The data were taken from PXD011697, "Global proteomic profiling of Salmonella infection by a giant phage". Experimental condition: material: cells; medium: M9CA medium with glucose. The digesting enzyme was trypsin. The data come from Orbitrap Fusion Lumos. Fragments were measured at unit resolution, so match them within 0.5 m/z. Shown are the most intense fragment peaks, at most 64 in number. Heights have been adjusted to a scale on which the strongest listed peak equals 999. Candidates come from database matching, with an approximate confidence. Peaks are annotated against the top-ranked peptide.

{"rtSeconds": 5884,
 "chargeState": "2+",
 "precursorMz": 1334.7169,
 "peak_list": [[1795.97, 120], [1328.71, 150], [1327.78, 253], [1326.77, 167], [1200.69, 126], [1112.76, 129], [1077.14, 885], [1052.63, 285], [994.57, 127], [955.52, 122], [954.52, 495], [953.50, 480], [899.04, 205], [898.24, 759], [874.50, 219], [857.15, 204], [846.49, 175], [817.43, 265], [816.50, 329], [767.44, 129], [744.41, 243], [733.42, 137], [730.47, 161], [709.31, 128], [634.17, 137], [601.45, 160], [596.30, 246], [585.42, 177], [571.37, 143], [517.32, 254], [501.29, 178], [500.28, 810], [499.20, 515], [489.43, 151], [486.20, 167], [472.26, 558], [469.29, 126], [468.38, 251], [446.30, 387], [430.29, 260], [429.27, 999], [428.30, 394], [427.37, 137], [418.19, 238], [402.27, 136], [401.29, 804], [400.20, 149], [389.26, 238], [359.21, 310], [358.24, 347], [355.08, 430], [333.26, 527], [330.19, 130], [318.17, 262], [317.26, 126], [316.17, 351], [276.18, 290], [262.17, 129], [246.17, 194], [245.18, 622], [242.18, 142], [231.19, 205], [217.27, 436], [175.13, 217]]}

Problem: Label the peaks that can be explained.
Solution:
175.13  y1 +R
246.17  y2 +A
472.26  y4 +LL
601.45  y5 +E
816.50  y7 +SQ
953.50  y8 +H
1052.63  y9 +V
1327.78  y11 +QF
898.24  y15++
276.18  b2 +QF
333.26  b3 +G
446.30  b4 +L
517.32  b5 +A
874.50  b8 +PFL
316.17  b3-NH3
428.30  b4-H2O
429.27  b4-NH3
500.28  b5-NH3
596.30  b6-H2O
744.41  b7-NH3
418.19  a4
733.42  a7
846.49  a8
1200.69  a11
954.52  b9-NH3 or y16++
430.29  b4-NH3 isotope
501.29  b5-NH3 isotope
1328.71  y11 isotope

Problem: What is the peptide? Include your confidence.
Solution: QFGLAPFLPEQIQFVHSQELLAR
ID confidence: very high

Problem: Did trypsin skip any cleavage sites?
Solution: Zero.

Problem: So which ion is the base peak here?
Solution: m/z 429.27: b4-NH3, the first 4 residues (QFGL), charge 1+ after loss of ammonia.

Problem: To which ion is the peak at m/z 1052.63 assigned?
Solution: m/z 1052.63 is identified as y9, representing the last 9 residues (VHSQELLAR), charge 1+.